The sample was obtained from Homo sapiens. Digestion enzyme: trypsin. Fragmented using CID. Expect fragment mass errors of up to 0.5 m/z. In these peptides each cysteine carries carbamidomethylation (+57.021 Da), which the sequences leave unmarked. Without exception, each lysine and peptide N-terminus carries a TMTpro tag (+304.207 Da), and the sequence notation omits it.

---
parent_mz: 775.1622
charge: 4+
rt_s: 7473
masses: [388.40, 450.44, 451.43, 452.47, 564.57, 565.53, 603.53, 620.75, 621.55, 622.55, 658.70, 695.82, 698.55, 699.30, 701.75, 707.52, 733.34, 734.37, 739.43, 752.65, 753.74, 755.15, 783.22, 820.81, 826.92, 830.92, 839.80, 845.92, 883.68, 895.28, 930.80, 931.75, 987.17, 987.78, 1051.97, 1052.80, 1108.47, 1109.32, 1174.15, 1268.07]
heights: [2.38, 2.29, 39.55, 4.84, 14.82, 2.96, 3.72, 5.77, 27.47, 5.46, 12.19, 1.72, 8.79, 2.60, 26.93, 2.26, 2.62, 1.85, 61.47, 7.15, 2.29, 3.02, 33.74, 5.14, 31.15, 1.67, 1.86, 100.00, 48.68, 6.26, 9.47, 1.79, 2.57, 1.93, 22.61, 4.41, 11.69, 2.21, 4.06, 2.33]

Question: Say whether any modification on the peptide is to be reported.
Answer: Yes, list oxidation on M4.

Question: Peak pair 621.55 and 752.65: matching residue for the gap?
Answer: The spacing of 131.10 matches methionine (M), whose residue mass is 131.04.

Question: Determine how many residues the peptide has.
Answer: It has 22 residues.

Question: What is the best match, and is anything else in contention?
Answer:
#1 EIEM(ox)ASEERPPAQALEIMMGLK: firm, 99%

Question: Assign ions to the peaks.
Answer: 451.43 = y1; 452.47 = y1 isotope; 564.57 = y2; 565.53 = y2 isotope; 603.53 = y3-18; 621.55 = y3; 622.55 = y3 isotope; 698.55 = b9(2+); 752.65 = y4; 753.74 = y4 isotope; 755.15 = y11(2+); 883.68 = y5; 895.28 = b13(2+); 930.80 = b14(2+); 987.17 = b15(2+); 1051.97 = b16(2+); 1108.47 = b17(2+)